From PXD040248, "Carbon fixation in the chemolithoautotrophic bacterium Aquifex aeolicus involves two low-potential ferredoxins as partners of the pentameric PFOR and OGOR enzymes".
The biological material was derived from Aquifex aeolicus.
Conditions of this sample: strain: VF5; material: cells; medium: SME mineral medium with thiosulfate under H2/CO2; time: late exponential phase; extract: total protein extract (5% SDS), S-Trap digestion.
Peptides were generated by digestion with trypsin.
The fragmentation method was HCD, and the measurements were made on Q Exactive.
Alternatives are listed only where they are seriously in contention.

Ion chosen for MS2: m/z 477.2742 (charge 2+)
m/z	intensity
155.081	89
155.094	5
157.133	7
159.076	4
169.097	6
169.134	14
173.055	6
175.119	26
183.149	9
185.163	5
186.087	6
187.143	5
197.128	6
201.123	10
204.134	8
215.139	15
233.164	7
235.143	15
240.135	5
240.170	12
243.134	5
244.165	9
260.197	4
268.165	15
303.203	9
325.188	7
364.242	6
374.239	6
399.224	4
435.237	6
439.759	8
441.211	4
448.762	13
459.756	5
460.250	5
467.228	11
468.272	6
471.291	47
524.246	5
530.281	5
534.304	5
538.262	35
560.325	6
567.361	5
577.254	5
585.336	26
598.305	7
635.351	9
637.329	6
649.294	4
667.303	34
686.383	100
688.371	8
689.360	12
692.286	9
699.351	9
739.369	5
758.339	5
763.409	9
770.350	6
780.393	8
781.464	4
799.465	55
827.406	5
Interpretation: GPLTNPAGVK
ID confidence: confident
Error: -0.3 ppm
Matched intensity: 52%
Bond coverage: 7 of 9
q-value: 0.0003
Source protein: Anthranilate phosphoribosyltransferase (trpD, O66576)
Position in protein: 182-191
Taxon: Aquifex aeolicus
Precursor neutral mass: 952.534 Da
Order not fixed by the main ion series: G8-K10
What each peak is:
686.383: y_7
155.081: b_2
799.465: y_8
471.291: y_5
585.336: y_6
268.165: b_3
215.139: internal LT
448.762: y_9++
240.170: a_3
303.203: y_3
439.759: y_9-H2O++
325.188: internal PAGV
169.097: internal PA
197.128: internal LT-H2O
468.272: p-H2O++
374.239: y_4
187.143: internal LT-CO